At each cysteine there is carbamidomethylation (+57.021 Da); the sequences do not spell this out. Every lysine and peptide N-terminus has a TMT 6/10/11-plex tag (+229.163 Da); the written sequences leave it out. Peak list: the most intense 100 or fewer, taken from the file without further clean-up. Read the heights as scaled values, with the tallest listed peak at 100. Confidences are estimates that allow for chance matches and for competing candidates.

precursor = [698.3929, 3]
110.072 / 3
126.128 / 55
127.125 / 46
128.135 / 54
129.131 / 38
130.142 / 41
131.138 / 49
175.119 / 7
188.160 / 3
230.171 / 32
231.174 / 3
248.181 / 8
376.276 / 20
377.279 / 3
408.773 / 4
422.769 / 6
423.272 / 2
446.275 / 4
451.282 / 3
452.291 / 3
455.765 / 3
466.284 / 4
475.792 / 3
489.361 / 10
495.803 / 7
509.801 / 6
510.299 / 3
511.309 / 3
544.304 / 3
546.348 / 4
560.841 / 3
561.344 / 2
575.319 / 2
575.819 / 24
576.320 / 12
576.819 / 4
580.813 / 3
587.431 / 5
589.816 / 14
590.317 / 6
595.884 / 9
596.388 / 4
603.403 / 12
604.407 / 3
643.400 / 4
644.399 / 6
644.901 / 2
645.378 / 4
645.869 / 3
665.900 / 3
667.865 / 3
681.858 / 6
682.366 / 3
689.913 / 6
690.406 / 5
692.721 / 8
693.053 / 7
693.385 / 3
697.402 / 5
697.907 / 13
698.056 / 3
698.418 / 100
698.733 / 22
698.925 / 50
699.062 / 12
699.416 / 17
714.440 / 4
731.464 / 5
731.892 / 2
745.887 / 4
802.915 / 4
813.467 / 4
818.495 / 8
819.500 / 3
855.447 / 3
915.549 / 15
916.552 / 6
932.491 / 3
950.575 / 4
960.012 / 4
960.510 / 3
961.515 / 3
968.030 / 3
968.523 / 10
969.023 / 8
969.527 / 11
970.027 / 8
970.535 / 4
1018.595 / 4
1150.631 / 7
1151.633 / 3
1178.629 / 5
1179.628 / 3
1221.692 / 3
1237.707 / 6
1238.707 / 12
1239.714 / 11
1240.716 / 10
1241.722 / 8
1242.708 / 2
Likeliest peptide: KQESSCPSQNLK, 99%
PTMs: only the fixed ones
Molecular formula: C80[13C]12H156N21[15N]3O28S
Calculated mass: 2092.1555 Da
Share of listed intensity explained: 51%
Bonds covered: 10 of 11
Protein match: DCC-interacting protein 13-beta (APPL2, Q8NEU8)
Position in protein: 407-418
Organism: Homo sapiens
Observed mass: 2092.157 Da
Stretches of unproven order: Q2-E3
Explained peaks: tag reporter = 126.128 | tag reporter = 127.125 | tag reporter = 128.135 | tag reporter = 129.131 | tag reporter = 130.142 | tag reporter = 131.138 | intact tag = 230.171 | intact tag 13C = 231.174 | y1 = 376.276 | y1 13C = 377.279 | b3^2 = 422.769 | b3^2 13C = 423.272 | b4^2 = 466.284 | y2 = 489.361 | b5^2 = 509.801 | b5^2 13C = 510.299 | b6-H2O^2 = 580.813 | b1 = 587.431 | b6^2 = 589.816 | b6^2 13C = 590.317 | y3 = 603.403 | y3 13C = 604.407 | b8^2 = 681.858 | b8^2 13C = 682.366 | p-NH3^3 = 692.721 | p-NH3^3 13C = 693.053 | p-NH3^3 13C2 = 693.385 | y4-NH3 = 714.440 | y4 = 731.464 | b9^2 = 745.887 | b10^2 = 802.915 | y5 = 818.495 | y5 13C = 819.500 | y6 = 915.549 | y6 13C = 916.552 | b5 = 1018.595 | a6 = 1150.631 | a6 13C = 1151.633 | b6 = 1178.629 | b6 13C = 1179.628

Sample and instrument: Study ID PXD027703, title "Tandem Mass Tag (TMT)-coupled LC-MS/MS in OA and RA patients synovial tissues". The sample is from Homo sapiens. Conditions of this sample: run type: fraction series; material: synovial tissue; mixed groups: rheumatoid arthritis pools and osteoarthritis pools; extract: high pH reversed-phase peptide fraction. Digestion: trypsin. The spectra come from Q Exactive, and fragmentation was by HCD.